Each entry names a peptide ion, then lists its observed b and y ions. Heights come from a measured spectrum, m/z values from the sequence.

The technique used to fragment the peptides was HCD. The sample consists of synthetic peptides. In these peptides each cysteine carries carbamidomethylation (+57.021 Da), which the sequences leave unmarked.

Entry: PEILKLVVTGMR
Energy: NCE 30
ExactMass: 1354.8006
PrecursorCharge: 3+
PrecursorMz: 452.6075
mz: [175.119,227.103,232.618,306.159,340.187,347.729,363.181,397.263,446.797,452.276,453.271,464.229,508.818,563.297,565.360,581.366,629.881,662.365,694.450,775.449,793.518,903.544,1016.628]
h: [109,353,18,14,324,124,241,126,11,156,159,914,56,999,74,112,124,519,110,277,63,122,41]
assignment: ["y1","b2","y4^2+","y2","b3","b6^2+","y3","b7^2+","b8^2+","y8^2+","b4","y4","y9^2+","y5","y10^2+","b5","y11^2+","y6","b6","y7","b7","y8","y9"]

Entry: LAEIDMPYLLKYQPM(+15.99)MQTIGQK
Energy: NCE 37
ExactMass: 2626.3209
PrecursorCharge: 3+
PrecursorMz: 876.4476
mz: [147.113,185.128,223.142,314.171,332.193,445.277,525.260,542.282,546.325,674.383,805.424,1049.512,1340.634,1450.765,1468.729]
h: [159,999,53,587,387,110,61,58,172,93,79,255,135,350,71]
assignment: ["y1","b2","y4^2+","b3","y3","y4","y9^2+","b5","y5","y6","y7","y9","y11","b12","y12"]

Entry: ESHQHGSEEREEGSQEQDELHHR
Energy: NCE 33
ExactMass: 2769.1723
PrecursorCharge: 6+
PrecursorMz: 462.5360
mz: [175.119,217.082,225.122,281.664,310.133,312.178,338.644,346.185,354.141,382.160,403.699,436.185,446.681,449.237,467.728,479.199,482.199,498.206,527.217,532.249,562.321,619.258,691.363,746.806,763.312,790.322,806.390]
h: [544,134,348,273,49,999,42,153,69,54,653,66,54,807,181,85,65,138,313,94,225,67,85,187,51,199,165]
assignment: ["y1","b2","y3^2+","y4^2+","b5^2+","y2","b6^2+","y5^2+","b3","b7^2+","y6^2+","b11^3+","b8^2+","y3","y7^2+","b12^3+","b4","b13^3+","b14^3+","y8^2+","y4","b5","y5","b13^2+","b7","b14^2+","y6"]

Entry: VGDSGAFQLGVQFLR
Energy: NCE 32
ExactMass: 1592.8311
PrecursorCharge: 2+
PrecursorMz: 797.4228
mz: [157.097,175.119,272.124,288.203,359.156,435.271,487.215,563.330,634.283,661.864,662.398,719.420,832.504,960.562,1107.631,1178.668,1235.690,1322.722]
h: [83,355,155,104,58,177,238,370,71,109,145,999,701,565,493,131,168,97]
assignment: ["b2","y1","b3","y2","b4","y3","b6","y4","b7","y12^2+","y5","y6","y7","y8","y9","y10","y11","y12"]

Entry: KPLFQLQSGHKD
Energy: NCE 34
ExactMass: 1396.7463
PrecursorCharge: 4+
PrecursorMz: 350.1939
mz: [134.045,200.103,226.155,228.614,262.136,262.140,272.130,336.159,339.239,392.701,399.199,456.220,456.730,486.307,500.285,543.252,614.366,671.311,784.395]
h: [157,31,571,32,381,381,92,62,999,84,170,141,9,349,271,423,52,71,15]
assignment: ["y1","y3^2+","b2","y4^2+","y7^3+","y2","y5^2+","y6^2+","b3","y7^2+","y3","y4","y8^2+","b4","b9^2+","y5","b5","y6","y7"]

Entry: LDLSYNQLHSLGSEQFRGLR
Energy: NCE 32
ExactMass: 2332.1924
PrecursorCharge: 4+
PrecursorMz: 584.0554
mz: [175.119,229.118,342.202,345.224,388.730,429.234,453.251,462.913,496.767,525.278,543.294,581.308,581.820,625.336,635.662,664.673,693.865,702.368,740.710,750.408,814.437,871.458,952.990,996.506]
h: [115,481,37,44,63,25,37,66,23,151,34,262,129,454,437,813,999,362,174,460,188,293,149,159]
assignment: ["y1","b2","b3","y3","y6^2+","b4","y7^2+","y12^3+","y8^2+","y9^2+","y14^3+","y15^3+","y10^2+","y11^2+","y16^3+","y17^3+","y12^2+","y18^3+","y19^3+","y13^2+","y14^2+","y15^2+","y16^2+","y17^2+"]

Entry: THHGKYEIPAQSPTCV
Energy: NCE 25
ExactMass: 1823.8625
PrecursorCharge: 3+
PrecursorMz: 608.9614
mz: [118.086,239.114,278.117,376.173,379.165,427.201,433.194,476.217,483.743,561.289,563.249,567.788,631.817,675.333,723.860,724.353,774.384,853.395,854.399,859.398,862.415,966.479,1134.569,1262.628,1349.660]
h: [280,293,902,79,60,45,26,315,407,23,148,76,405,999,77,83,735,49,378,214,27,339,35,57,26]
assignment: ["y1","b2","y2","b3","y3","b7^2+","b4","y4","b8^2+","b5","y5","b10^2+","b11^2+","b12^2+","b13^2+","b6","b14^2+","b7","b15^2+","y8","y15^2+","b8","b10","b11","b12"]